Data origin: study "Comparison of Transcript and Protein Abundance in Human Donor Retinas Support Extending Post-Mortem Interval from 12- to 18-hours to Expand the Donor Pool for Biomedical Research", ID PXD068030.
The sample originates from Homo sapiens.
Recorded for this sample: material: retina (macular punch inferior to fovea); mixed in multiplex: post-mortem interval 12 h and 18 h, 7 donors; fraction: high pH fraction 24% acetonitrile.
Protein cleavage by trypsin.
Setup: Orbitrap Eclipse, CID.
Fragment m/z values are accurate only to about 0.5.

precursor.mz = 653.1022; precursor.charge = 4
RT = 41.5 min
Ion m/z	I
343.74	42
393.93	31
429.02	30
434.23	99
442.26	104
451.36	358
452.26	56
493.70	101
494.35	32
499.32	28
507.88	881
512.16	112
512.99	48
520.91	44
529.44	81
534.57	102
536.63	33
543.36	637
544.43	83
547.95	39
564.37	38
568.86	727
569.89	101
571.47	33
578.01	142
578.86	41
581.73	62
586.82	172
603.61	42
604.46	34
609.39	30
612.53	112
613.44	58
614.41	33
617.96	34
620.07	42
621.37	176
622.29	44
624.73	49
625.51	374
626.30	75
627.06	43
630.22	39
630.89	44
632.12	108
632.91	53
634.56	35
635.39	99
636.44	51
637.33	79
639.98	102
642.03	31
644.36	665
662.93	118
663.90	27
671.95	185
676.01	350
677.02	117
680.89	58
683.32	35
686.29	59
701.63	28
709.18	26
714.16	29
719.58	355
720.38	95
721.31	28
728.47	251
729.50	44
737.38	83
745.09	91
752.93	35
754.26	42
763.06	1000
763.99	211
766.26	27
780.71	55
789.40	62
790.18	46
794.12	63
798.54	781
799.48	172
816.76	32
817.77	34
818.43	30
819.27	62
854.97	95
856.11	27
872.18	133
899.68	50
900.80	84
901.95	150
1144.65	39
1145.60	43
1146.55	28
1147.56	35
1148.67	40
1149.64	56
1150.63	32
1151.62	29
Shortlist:
1) (+304.21)-HEDTNLASSTIIRPGM(+15.99)DK(+304.21) (prob. 98%)
Mass error: +0.8 ppm
Intensity explained: 56%
Bonds covered: 11 of 17
From protein: Arrestin-C (ARR3, P36575)
Assigned peaks: 434.23: y5++ or y1-NH3, 442.26: b1, 451.36: y1, 452.26: y1 isotope, 507.88: b6++, 543.36: a2 or b7++, 568.86: y7++, 586.82: b8++, 621.37: b9-H2O++, 625.51: y8++, 671.95: b10-H2O++, 676.01: y9++, 686.29: b3, 719.58: y10++, 728.47: b11-H2O++, 737.38: b11++, 763.06: y11++, 798.54: y12++, 854.97: y13++, 872.18: b13++